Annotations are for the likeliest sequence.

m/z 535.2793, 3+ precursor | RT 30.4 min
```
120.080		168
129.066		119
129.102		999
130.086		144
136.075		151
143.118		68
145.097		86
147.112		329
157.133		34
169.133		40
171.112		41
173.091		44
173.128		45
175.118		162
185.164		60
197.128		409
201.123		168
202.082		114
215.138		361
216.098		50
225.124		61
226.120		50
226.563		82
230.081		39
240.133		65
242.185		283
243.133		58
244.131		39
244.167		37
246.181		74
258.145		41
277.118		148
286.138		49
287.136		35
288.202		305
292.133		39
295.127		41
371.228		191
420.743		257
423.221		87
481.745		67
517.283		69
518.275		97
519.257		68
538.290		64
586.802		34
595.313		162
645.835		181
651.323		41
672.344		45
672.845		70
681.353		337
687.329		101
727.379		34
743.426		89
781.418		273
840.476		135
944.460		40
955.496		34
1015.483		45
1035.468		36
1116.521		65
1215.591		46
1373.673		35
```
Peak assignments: [(129.102, "y1-18"), (130.086, "y1-17"), (147.112, "y1"), (215.138, "a2"), (225.124, "b2-18"), (243.133, "b2"), (246.181, "y2"), (287.136, "internal-ATN"), (481.745, "y8(2+)"), (538.290, "y9(2+)"), (586.802, "y10-17(2+)"), (595.313, "y10(2+)"), (645.835, "y11(2+)"), (672.344, "y12-18(2+)"), (672.845, "y12-17(2+)"), (681.353, "y12(2+)")]
Ranked matches:
- EIATNIERDSQTVK	firm, 99%
Theoretical neutral mass: 1602.8213 Da | Mass error: -3.3 ppm | Share of listed intensity explained: 39% | Bonds covered: 7 of 13 | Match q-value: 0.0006 | Protein match: Methyl-accepting chemotaxis protein (Ferpe_0218, H9UA26) | Neutral mass: 1602.816 Da

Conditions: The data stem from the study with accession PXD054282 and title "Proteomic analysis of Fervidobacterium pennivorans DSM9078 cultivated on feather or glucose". The analysed material came from Fervidobacterium pennivorans DSM 9078. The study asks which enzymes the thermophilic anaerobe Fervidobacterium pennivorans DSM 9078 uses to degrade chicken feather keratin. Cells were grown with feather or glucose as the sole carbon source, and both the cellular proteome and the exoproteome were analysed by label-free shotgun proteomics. Conditions of this sample: strain: DSM 9078; genome: CP003260. Proteins were digested with trypsin. Tandem mass spectra were obtained on Orbitrap Exploris 480.